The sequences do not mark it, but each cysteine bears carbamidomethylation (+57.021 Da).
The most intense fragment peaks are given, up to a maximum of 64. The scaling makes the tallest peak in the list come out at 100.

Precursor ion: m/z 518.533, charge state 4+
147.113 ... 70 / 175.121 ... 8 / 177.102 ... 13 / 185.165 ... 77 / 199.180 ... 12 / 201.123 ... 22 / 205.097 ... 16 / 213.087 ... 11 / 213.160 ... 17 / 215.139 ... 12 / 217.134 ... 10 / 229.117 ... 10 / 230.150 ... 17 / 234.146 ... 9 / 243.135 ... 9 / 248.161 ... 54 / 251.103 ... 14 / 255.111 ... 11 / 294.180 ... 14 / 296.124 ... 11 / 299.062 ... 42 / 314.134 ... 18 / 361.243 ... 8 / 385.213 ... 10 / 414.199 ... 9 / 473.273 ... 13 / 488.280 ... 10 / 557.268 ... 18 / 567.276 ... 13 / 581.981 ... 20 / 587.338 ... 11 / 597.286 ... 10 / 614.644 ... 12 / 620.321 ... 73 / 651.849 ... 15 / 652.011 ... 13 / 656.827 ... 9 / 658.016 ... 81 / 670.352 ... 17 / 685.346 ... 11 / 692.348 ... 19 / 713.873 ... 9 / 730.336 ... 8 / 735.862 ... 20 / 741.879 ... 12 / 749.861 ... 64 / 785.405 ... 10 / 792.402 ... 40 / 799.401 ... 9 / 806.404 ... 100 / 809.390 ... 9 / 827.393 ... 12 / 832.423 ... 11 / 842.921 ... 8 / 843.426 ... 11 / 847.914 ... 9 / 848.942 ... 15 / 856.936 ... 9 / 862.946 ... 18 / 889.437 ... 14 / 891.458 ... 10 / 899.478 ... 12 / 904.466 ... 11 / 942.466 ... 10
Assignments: y1+ = 147.113; y2+ = 248.161; y3+ = 361.243; y8++ = 473.273; y11++ = 651.849; y15+++ = 581.981; y16+++ = 620.321; y17+++ = 658.016; b2+ = 213.160; b7++ = 385.213; y2-H2O+ = 230.150; y14-H2O++ = 785.405; a2+ = 185.165
Likeliest peptide: VIDRLGDEIDRIEGEITK (99%)
Calculated monoisotopic mass: 2070.0957 Da
Explained intensity: 36%
Source protein: Proton-coupled zinc antiporter SLC30A9, mitochondrial (slc-30a9, Q3V5J4)
Protein positions: 465-482
Order not shown by the fragments: R4-D7, E8-D10, R11-E15

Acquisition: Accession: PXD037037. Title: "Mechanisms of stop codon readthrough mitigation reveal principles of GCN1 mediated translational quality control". Species in the dataset: Caenorhabditis elegans and Homo sapiens. Digestion was done with trypsin. Precursors were fragmented using HCD; instrument: Q Exactive HF.